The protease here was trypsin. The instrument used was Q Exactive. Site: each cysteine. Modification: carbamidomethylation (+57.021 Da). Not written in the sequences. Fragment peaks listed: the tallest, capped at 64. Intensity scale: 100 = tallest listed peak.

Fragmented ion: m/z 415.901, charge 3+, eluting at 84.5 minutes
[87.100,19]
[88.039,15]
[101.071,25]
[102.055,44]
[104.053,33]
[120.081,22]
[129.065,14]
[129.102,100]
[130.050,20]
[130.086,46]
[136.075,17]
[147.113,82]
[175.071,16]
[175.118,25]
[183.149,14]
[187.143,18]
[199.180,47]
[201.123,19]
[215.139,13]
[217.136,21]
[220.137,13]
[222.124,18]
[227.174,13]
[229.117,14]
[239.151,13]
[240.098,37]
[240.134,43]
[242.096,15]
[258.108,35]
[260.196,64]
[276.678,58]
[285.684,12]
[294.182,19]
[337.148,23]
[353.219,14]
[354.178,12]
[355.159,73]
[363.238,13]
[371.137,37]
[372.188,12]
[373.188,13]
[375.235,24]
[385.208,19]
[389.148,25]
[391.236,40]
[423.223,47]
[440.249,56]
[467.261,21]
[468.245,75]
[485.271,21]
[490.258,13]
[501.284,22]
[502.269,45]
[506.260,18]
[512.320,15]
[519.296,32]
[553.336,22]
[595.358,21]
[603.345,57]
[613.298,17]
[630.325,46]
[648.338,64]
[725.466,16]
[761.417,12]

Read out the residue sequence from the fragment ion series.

The neutral mass calculated from the precursor m/z 415.901 and charge 3+ is 1244.681 Da.

Reading the y ions from the C-terminus, with water plus a proton (19.018) as the start:
y1 147.113: +128.095 = K
y2 260.196: +113.083 = L/I
y3 391.236: +131.040 = M
y4 519.296: +128.060 = Q
y5 648.338: +129.042 = E
y6 761.417: +113.079 = L/I
Interval from the last y ion to the full peptide (MH+): 484.27 = a stretch of undetermined residues

The b-ion series, read from the N-terminus, with a start of 1.007 (one proton):
b? 372.188: +371.181 = a stretch of undetermined residues
b? 485.271: +113.083 = L/I

Together the steps give [371.181 Da]LLEQMLK, with each open stretch written as its mass. L is written for L/I.

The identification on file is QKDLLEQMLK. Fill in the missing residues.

QKD weighs 371.180, for the gap of 371.181.
The whole peptide comes to 1244.680 Da, against 1244.681 measured.

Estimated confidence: near certain
What each peak is: {"147.113": "y(1)", "260.196": "y(2)", "391.236": "y(3)", "519.296": "y(4)", "648.338": "y(5)", "761.417": "y(6)", "372.188": "b(3)", "485.271": "b(4)", "129.102": "y(1)-H2O", "130.086": "y(1)-NH3", "501.284": "y(4)-H2O", "502.269": "y(4)-NH3", "630.325": "y(5)-H2O", "239.151": "b(2)-H2O", "240.134": "b(2)-NH3", "120.081": "b(2)-H2O++", "354.178": "b(3)-H2O", "355.159": "b(3)-NH3", "467.261": "b(4)-H2O", "468.245": "b(4)-NH3", "101.071": "a(1)", "199.180": "int(LL-CO)", "201.123": "int(DL-CO)", "227.174": "int(LL)", "229.117": "int(DL)", "240.098": "int(EQ-H2O)", "258.108": "int(EQ)", "371.137": "int(EQM-H2O)", "373.188": "int(QML)", "389.148": "int(EQM)", "88.039": "immonium D", "102.055": "immonium E", "104.053": "immonium M"}